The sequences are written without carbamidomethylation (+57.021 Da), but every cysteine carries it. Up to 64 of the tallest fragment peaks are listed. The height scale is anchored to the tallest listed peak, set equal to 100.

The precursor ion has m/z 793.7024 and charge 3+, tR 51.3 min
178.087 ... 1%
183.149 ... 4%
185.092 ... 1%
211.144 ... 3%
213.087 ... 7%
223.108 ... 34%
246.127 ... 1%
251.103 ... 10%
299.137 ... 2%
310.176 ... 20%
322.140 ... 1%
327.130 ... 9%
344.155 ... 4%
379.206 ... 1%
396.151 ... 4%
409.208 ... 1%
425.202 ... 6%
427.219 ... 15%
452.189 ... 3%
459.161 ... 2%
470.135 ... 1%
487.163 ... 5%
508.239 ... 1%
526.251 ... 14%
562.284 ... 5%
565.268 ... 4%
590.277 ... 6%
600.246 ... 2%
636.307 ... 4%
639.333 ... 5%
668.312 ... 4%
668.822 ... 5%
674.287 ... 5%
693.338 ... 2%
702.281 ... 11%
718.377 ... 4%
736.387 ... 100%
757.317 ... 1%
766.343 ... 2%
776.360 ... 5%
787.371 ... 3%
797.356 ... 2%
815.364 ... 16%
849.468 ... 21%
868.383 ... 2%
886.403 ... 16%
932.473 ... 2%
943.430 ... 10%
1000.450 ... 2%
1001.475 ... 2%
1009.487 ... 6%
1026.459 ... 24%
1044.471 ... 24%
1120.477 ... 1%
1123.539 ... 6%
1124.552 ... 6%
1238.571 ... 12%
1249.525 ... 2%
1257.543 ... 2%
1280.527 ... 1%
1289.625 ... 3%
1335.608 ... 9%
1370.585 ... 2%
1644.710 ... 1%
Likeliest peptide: SYADQHLAGTPDNCLPLTDYK
Confidence: near certain, 99%
Mods: only the fixed ones
Molecular formula: C103H155N27O36S
Monoisotopic mass: 2378.0849 Da
Explained intensity: 89%
Cleavages seen: 16 of 20
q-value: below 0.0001
Source protein: DEAD/DEAH box helicase (SMACR_01134, A0A8S8ZM46)
Residues: 1530-1550
Peak annotations: LP-28 internal (183.149), PD-28 internal (185.092), LP internal (211.144), PD internal (213.087), a2 (223.108), b2 (251.103), y2 (310.176), b3 (322.140), PDN internal (327.130), QHL internal (379.206), y3 (425.202), PLTD internal (427.219), ADQH internal (452.189), PDNC internal (487.163), y4-18 (508.239), y4 (526.251), y9^2+ (562.284), PLTDY internal (590.277), PDNCL internal (600.246), y5 (639.333), y11^2+ (668.312), a6 (674.287), b6 (702.281), y6-18 (718.377), y6 (736.387), a7 (787.371), b7-18 (797.356), b7 (815.364), y7 (849.468), b8-18 (868.383), b8 (886.403), b9 (943.430), y8 (1009.487), b10-18 (1026.459), b10 (1044.471), y9 (1123.539), y9 isotope (1124.552), y10 (1238.571), y11 (1335.608), b13 (1370.585)

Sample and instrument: Species: Sordaria macrospora. Sample conditions: strain: R19027 (wild type); genotype: wild type; genome: PRJNA391581; material: mycelium; time: 7 days; medium: BMM liquid medium; method: trypsin digestion, pH 8. Proteolysis was carried out with trypsin.